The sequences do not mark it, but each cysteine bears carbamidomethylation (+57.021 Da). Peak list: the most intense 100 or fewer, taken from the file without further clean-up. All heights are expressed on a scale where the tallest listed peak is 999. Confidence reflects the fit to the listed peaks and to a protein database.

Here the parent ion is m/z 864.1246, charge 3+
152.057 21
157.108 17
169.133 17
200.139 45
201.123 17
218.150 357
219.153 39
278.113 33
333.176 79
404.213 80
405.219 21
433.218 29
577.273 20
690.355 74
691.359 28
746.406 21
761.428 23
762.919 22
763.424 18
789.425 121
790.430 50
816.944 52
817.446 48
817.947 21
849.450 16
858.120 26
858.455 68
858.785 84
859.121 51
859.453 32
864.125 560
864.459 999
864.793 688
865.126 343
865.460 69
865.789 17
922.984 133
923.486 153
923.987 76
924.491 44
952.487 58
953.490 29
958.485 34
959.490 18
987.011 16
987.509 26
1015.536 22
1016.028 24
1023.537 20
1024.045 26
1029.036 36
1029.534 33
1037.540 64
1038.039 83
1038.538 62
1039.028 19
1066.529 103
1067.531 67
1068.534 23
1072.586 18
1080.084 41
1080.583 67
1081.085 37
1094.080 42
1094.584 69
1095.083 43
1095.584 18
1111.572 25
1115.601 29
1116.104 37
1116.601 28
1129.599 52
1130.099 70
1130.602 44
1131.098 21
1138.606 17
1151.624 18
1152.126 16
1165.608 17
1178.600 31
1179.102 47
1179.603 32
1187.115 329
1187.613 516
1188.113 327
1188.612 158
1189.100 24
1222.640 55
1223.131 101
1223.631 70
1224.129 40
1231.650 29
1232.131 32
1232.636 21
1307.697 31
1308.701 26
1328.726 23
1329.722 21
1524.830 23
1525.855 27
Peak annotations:
200.139	y2-H2O+
201.123	y2-NH3+
218.150	y2+
219.153	y2+ iso1
278.113	int(YN)
333.176	y3+
404.213	y4+
405.219	y4+ iso1
433.218	b3+
577.273	b5+
690.355	b6+
691.359	b6+ iso1
746.406	y7+
761.428	a7+
762.919	y14++
763.424	y14++ iso1
789.425	b7+
790.430	b7+ iso1
816.944	b14++
817.446	b14++ iso1
817.947	b14++ iso2
858.120	p-H2O+++
858.455	p-NH3+++
858.785	p-NH3+++ iso1
859.121	p-NH3+++ iso2
859.453	p-NH3+++ iso3
864.125	p+++
864.459	p+++ iso1
864.793	p+++ iso2
865.126	p+++ iso3
922.984	b16++
923.486	b16++ iso1
923.987	b16++ iso2
924.491	a8+
952.487	b8+
953.490	b8+ iso1
958.485	y9+
959.490	y9+ iso1
987.011	b17++
987.509	b17++ iso1
1029.036	b18-NH3++
1029.534	b18-NH3++ iso1
1037.540	b18++
1038.039	b18++ iso1
1038.538	a9+
1066.529	b9+
1067.531	b9+ iso1
1068.534	b9+ iso2
1094.080	b19++
1094.584	b19++ iso1
1095.083	b19++ iso2
1095.584	b19++ iso3
1129.599	b20++
1130.099	b20++ iso1
1130.602	b20++ iso2
1131.098	b20++ iso3
1178.600	b21-NH3++
1179.102	b21-NH3++ iso1
1179.603	b21-NH3++ iso2
1187.115	b21++
1187.613	b21++ iso1
1188.113	b21++ iso2
1188.612	b21++ iso3
1222.640	b22++
1223.131	b22++ iso1
1223.631	b22++ iso2
1224.129	b22++ iso3
1328.726	y12+
1329.722	y12+ iso1
1524.830	y14+
Sequence: RFESGIVYNPVTLRPDQTIADAK
How sure: 99%
Other contenders: n/a
Modified residues: none; Formula: C115H184N32O36; Monoisotopic mass: 2589.3551 Da; Precursor mass error: -1.2 ppm; Share of listed intensity explained: 90%; Cleavages seen: 15 of 22; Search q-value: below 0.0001; From protein: Inosine-5'-monophosphate dehydrogenase (guaB, Q5LRT5); Location: 86-108; Species: Ruegeria pomeroyi

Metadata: Species listed for the study: Alteromonas macleodii and Ruegeria pomeroyi DSS-3. Experimental condition: strain: DSS-3; material: cells; medium: glucose + acetate. For digestion, trypsin was used. Instrument | Orbitrap Fusion.